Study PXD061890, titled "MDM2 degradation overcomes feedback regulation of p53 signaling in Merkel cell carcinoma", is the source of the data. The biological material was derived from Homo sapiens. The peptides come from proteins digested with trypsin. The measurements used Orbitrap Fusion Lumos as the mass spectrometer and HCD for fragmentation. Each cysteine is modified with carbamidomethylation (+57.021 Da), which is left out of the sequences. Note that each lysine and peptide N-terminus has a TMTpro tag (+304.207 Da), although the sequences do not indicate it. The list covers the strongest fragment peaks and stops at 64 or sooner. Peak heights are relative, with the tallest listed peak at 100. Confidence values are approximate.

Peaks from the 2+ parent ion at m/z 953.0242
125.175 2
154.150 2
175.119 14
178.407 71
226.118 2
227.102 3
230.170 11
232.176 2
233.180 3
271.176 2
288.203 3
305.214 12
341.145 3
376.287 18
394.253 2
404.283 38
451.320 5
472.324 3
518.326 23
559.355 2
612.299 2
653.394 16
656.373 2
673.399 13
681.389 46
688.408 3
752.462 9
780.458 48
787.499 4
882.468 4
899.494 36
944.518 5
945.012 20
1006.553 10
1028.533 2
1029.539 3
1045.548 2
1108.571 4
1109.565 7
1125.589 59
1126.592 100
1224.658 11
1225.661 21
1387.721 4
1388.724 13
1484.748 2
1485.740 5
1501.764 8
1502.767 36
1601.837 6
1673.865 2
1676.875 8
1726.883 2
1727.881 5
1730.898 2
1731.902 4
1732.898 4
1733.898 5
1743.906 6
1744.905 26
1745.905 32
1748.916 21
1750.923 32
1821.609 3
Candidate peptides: {"VNYVPEPENSALLR": 0.99}
Chemical formula: C79[13C]7H138N20[15N]2O26 | Mass error: +0.5 ppm | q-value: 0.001 | Taxon: Homo sapiens | Precursor neutral mass: 1904.034 Da
Identified fragments:
ion	m/z
y10	1125.59
b4	780.46
b3	681.39
b1	404.28
y8	899.49
b2	518.33
a1	376.29
a3	653.39
y1	175.12
y6	673.40
intact tag	305.21
y11	1224.66
b6	1006.55
a4	752.46
y13	1501.76
prec-NH3 2+	944.52
y12	1387.72
y10-NH3	1108.57
y8-NH3	882.47
PEN internal	341.15
y4	472.32
y2	288.20
y9 isotope	1029.54
PE internal	227.10
y2-NH3	271.18
PENSAL internal	612.30
y13-NH3	1484.75
y9	1028.53
y5	559.36
y6-NH3	656.37